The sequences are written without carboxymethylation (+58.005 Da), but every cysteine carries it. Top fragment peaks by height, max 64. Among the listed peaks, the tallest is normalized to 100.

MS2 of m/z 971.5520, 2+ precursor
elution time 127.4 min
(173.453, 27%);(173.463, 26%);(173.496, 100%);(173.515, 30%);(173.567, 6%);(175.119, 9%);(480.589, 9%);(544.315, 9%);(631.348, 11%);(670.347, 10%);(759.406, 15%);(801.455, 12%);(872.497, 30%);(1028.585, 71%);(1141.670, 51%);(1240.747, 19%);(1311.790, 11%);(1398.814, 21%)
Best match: LTTDLSAVLGVLQSQQLR [very high]
Elemental formula: C84H148N24O28 | Calculated monoisotopic mass: 1941.0895 Da | Error: -0.0 ppm | Share of listed intensity explained: 53% | Backbone bonds with an ion: 10 of 17 | Precursor neutral mass: 1941.089 Da | Residues whose order the peaks leave open: L1-L5, G10-V11, Q15-L17
Labelled peaks:
m/z 175.119: y1
m/z 544.315: y4
m/z 631.348: y5
m/z 759.406: y6
m/z 872.497: y7
m/z 1028.585: y9
m/z 1141.670: y10
m/z 1240.747: y11
m/z 1311.790: y12
m/z 1398.814: y13

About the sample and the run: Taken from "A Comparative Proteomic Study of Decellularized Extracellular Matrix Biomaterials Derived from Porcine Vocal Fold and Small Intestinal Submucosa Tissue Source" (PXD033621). Sample species: Sus scrofa. Experimental condition: material: vocal fold; treatment: decellularized. Proteins were subjected to digestion with trypsin. MS used: Orbitrap Fusion.